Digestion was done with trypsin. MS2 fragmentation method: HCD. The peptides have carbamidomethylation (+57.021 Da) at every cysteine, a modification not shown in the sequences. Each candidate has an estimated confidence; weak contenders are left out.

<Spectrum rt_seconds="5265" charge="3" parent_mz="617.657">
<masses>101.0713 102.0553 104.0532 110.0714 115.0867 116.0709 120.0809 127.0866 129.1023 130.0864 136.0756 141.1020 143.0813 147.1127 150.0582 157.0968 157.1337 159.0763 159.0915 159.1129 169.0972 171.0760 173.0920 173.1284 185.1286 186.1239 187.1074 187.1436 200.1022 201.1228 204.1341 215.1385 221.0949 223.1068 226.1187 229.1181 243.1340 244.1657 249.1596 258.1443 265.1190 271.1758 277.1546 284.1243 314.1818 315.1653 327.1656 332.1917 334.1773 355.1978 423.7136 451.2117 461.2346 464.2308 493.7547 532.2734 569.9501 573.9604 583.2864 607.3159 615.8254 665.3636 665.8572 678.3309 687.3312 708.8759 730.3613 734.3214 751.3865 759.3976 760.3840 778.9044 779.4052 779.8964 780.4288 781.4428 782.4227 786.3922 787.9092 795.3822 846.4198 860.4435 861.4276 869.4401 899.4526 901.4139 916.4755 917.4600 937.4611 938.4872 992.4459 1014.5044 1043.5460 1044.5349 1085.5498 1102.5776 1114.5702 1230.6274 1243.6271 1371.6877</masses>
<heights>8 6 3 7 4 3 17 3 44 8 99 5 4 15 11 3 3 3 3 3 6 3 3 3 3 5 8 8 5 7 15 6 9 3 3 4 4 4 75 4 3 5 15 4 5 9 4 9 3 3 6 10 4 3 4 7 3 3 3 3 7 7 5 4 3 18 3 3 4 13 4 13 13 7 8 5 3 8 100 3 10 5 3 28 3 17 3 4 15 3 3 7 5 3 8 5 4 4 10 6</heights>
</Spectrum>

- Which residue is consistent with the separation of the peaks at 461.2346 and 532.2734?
  Gap 71.0388: alanine (A), residue mass 71.0371.

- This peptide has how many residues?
  Residues: 17.

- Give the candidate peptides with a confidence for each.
  LYGTSVQSVREVAEQGK
Match confidence: 0.99

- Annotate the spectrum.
  * 147.1127 = y1
* 204.1341 = y2
* 332.1917 = y3
* 461.2346 = y4
* 532.2734 = y5
* 760.3840 = y7
* 916.4755 = y8
* 1102.5776 = y10
* 615.8254 = y11^2
* 665.3636 = y12^2
* 708.8759 = y13^2
* 759.3976 = y14^2
* 787.9092 = y15^2
* 869.4401 = y16^2
* 277.1546 = b2
* 334.1773 = b3
* 129.1023 = y1-H2O
* 130.0864 = y1-NH3
* 186.1239 = y2-H2O
* 187.1074 = y2-NH3
* 314.1818 = y3-H2O
* 315.1653 = y3-NH3
* 899.4526 = y8-NH3
* 1085.5498 = y10-NH3
* 607.3159 = y11-NH3^2
* 778.9044 = y15-H2O^2
* 860.4435 = y16-H2O^2
* 751.3865 = b14-H2O^2
* 249.1596 = a2
* 159.0763 = GT internal
* 201.1228 = EV-CO internal
* 229.1181 = EV internal
* 101.0713 = Q immonium
* 102.0553 = E immonium
* 136.0756 = Y immonium
* 779.4052 = y15-H2O^2 13C

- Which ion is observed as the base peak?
  The peak at m/z 787.9092 is y15^2: the last 15 residues (GTSVQSVREVAEQGK), charge 2+.

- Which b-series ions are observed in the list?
  b2 and b3.

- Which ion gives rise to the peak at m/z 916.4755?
  Assignment for m/z 916.4755: y8, i.e. the last 8 residues (REVAEQGK), charge 1+.